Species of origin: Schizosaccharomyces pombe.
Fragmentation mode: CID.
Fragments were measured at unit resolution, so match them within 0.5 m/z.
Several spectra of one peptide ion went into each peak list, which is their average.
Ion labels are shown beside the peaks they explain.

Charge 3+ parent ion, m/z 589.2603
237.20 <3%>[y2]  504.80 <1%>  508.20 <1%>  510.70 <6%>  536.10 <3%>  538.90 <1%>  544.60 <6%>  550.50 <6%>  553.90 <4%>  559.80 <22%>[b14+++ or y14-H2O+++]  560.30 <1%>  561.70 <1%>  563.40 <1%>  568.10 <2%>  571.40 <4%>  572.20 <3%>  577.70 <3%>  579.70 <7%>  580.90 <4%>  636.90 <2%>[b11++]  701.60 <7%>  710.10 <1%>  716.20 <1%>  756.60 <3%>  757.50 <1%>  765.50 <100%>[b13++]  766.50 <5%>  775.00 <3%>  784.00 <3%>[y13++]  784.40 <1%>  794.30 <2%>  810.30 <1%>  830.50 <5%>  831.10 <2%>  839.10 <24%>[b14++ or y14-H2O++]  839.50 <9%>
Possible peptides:
1. AKPESSYHDQEEQFA, confident, 99%
Modified residues: none | Monoisotopic mass: 1764.7591 Da | Share of listed intensity explained: 61% | Bond coverage: 3 of 14 | Species: Schizosaccharomyces pombe | Order taken from the database: A1-K2, P3-E11, E12-Q13, F14-A15